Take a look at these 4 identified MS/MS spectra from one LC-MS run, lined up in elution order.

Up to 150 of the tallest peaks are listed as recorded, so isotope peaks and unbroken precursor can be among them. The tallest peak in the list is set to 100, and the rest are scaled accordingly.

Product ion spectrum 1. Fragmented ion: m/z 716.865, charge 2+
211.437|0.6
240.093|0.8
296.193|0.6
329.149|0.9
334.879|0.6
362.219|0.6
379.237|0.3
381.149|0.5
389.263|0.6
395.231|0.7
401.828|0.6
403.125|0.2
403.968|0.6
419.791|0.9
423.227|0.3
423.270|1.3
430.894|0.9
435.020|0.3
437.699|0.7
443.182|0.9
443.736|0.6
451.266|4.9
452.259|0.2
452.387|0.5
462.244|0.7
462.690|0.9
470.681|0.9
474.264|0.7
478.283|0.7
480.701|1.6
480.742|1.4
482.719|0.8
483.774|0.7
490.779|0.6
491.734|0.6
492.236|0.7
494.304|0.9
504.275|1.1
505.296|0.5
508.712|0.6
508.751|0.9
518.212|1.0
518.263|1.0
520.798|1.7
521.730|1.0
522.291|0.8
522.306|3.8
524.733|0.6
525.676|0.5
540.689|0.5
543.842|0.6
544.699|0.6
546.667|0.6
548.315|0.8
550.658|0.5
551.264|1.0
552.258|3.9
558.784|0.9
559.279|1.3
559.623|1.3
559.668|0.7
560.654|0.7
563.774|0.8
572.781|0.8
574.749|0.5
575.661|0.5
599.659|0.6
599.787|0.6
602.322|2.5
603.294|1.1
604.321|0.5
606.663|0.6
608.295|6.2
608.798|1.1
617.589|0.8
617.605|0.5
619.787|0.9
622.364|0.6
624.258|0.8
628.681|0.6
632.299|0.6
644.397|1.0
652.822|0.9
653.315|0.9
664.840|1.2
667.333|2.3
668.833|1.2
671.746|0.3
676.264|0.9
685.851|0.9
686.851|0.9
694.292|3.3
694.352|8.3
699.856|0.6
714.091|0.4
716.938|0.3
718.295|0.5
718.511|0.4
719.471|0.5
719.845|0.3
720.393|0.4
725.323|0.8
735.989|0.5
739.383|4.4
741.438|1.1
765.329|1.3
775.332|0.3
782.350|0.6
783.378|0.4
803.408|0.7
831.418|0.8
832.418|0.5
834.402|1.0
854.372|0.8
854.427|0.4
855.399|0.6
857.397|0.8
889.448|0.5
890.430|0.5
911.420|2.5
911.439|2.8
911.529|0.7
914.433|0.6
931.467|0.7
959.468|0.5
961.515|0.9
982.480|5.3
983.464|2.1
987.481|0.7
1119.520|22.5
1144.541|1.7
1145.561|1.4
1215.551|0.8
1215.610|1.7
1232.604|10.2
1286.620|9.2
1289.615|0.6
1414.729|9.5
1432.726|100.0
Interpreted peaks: 296.193 is b3-H2O, 381.149 is int. HAGD, 423.270 is a4, 451.266 is b4, 474.264 is y5, 491.734 is y11²⁺, 492.236 is y11²⁺+i, 494.304 is a5, 508.751 is b11²⁺, 522.306 is b5, 551.264 is y12-H2O²⁺, 563.774 is b12-H2O²⁺, 572.781 is b12²⁺, 599.787 is b13-NH3²⁺, 602.322 is y7, 608.295 is b13²⁺, 608.798 is b13²⁺+i, 667.333 is y14²⁺, 694.352 is b7, 739.383 is y8, 803.408 is a8, 831.418 is b8, 832.418 is b8+i, 911.439 is y10, 931.467 is a10, 959.468 is b10, 982.480 is y11, 1119.520 is y12, 1144.541 is b12, 1215.610 is b13, 1232.604 is y13, 1286.620 is b14, 1432.726 is precursor
Sequences that fit:
1. VTIHAGDHGAGQAAK, probability 99%
Calculated monoisotopic mass: 1431.7219 Da; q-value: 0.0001; Stretches of unproven order: G6-D7, G9-A10

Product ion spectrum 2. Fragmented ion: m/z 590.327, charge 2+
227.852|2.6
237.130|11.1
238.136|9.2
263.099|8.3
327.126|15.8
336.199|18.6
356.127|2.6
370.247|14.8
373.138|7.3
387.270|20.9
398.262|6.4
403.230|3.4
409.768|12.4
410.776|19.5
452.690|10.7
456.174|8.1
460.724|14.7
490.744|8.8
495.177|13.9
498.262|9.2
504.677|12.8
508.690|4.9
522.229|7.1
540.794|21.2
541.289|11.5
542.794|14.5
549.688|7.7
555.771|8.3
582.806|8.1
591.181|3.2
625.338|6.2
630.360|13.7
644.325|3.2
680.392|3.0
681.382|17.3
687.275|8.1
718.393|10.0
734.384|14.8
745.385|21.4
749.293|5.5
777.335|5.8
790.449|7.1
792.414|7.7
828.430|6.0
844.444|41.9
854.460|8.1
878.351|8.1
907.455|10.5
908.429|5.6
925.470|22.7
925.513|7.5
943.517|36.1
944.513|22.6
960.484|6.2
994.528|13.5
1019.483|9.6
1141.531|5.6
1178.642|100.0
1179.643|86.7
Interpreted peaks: 237.130 is b2, 336.199 is b3, 370.247 is y3-NH3, 387.270 is y3, 540.794 is y10²⁺, 630.360 is y6, 745.385 is y7, 844.444 is y8, 925.513 is y9-H2O, 943.517 is y9, 944.513 is y9+i, 1179.643 is precursor
Sequences that fit:
1. VHVVDAGDIVR, probability 99%
Calculated monoisotopic mass: 1178.6408 Da; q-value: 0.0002; Stretches of unproven order: A6-D8, I9-R11

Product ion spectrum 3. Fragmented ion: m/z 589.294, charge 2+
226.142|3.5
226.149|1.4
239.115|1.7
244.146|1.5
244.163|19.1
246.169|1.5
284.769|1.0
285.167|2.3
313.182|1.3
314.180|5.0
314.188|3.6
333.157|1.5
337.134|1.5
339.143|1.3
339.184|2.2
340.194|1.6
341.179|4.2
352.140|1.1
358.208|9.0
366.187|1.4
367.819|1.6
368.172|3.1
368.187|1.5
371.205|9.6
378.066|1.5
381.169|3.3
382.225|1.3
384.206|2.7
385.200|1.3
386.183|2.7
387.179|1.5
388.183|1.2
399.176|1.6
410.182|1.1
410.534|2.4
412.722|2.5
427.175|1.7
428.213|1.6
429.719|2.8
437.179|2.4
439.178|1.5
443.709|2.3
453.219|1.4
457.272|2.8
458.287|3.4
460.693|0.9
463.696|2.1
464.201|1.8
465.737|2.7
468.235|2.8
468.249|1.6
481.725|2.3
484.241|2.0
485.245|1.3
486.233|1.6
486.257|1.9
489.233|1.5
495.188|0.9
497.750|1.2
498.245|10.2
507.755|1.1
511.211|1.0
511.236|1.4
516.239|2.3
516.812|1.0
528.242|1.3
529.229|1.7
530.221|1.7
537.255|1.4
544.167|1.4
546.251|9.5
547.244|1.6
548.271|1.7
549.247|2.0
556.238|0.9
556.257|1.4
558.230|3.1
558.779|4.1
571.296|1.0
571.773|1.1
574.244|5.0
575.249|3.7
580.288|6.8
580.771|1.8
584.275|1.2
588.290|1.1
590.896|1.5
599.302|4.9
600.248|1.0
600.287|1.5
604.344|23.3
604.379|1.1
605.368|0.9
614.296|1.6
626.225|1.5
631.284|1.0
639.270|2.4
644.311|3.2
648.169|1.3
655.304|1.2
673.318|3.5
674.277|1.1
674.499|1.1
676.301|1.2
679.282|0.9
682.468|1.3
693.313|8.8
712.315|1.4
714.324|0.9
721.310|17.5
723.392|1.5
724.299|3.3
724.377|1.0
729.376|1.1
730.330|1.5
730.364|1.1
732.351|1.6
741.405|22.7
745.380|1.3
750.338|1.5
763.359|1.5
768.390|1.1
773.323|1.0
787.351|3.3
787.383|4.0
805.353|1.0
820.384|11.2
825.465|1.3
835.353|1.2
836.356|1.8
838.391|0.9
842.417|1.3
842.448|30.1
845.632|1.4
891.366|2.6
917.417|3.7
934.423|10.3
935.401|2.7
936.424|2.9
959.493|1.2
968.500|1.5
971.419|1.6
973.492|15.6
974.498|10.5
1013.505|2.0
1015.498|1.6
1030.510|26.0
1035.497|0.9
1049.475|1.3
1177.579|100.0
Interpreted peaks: 239.115 is int. TH, 244.163 is y2, 341.179 is y3-NH3, 358.208 is y3, 368.172 is int. THF-H2O, 371.205 is y6²⁺, 386.183 is int. THF, 412.722 is y7-H2O²⁺, 427.175 is int. GMTH, 437.179 is b4, 457.272 is y4, 498.245 is int. HFVN, 516.239 is b9²⁺, 546.251 is a5, 556.238 is b5-H2O, 574.244 is b5, 575.249 is b5+i, 580.288 is precursor-H2O²⁺, 604.344 is y5, 693.313 is a6, 721.310 is b6, 724.377 is y6-NH3, 741.405 is y6, 820.384 is b7, 842.448 is y7, 934.423 is b8, 973.492 is y8, 974.498 is y8+i, 1030.510 is y9, 1177.579 is precursor
Sequences that fit:
1. FGMTHFVNPK, probability 99%
Calculated monoisotopic mass: 1176.5750 Da; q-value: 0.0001; Stretches of unproven order: none

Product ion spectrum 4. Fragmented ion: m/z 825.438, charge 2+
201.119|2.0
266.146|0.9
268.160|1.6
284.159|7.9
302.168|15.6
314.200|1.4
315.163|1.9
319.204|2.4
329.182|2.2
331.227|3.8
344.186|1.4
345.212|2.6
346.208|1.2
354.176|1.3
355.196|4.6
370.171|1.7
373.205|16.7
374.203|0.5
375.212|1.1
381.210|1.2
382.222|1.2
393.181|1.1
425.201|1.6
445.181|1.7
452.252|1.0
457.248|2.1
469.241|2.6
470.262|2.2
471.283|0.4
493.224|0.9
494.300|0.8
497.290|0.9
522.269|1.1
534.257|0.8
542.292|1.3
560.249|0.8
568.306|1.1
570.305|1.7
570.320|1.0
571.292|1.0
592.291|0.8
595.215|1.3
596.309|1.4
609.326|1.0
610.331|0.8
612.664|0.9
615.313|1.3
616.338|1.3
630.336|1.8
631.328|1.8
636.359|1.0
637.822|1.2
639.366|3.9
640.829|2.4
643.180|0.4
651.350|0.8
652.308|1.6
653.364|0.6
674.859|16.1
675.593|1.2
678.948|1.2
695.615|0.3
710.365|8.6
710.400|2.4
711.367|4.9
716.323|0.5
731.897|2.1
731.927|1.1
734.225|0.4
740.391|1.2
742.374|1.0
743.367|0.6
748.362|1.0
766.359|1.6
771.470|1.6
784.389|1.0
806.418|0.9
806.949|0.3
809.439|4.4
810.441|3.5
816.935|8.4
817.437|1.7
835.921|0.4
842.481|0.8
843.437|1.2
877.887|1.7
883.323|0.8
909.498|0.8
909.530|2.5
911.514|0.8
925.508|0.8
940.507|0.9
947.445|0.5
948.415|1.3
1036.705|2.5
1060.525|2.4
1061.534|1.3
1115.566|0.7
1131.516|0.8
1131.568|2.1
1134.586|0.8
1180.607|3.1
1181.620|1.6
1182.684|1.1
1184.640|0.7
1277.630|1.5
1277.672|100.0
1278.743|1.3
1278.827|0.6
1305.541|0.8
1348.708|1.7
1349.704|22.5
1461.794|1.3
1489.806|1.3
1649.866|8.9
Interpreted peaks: 201.119 is y2-NH3, 284.159 is b3-H2O, 302.168 is b3, 315.163 is int. SQV, 331.227 is y3, 345.212 is a4, 355.196 is b4-H2O, 370.171 is int. PGSQ, 373.205 is b4, 452.252 is b5-H2O, 469.241 is int. PGSQV, 470.262 is b5, 494.300 is y4, 568.306 is int. PGSQVV, 592.291 is y5-NH3, 596.309 is b7-H2O, 609.326 is y5, 610.331 is y5+i, 630.336 is y12-H2O²⁺, 674.859 is y13²⁺, 710.365 is y6, 711.367 is y6+i, 742.374 is b8, 809.439 is y7, 810.441 is y7+i, 816.935 is precursor-NH3²⁺, 817.437 is precursor-NH3²⁺+i, 940.507 is b10, 1180.607 is y11, 1181.620 is y11+i, 1277.672 is y12, 1348.708 is y13, 1461.794 is y14, 1649.866 is precursor
Sequences that fit:
1. TSLAPGSQVVTDYLAK, probability 99%
Calculated monoisotopic mass: 1648.8672 Da; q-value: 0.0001; Stretches of unproven order: T1-S2, G6-Q8, L14-K16

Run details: Sample organism: Caulobacter vibrioides NA1000. Sample conditions: strain: NA1000; medium: PYE. Enzymatic digestion was performed using trypsin. Source instrument: timsTOF Pro.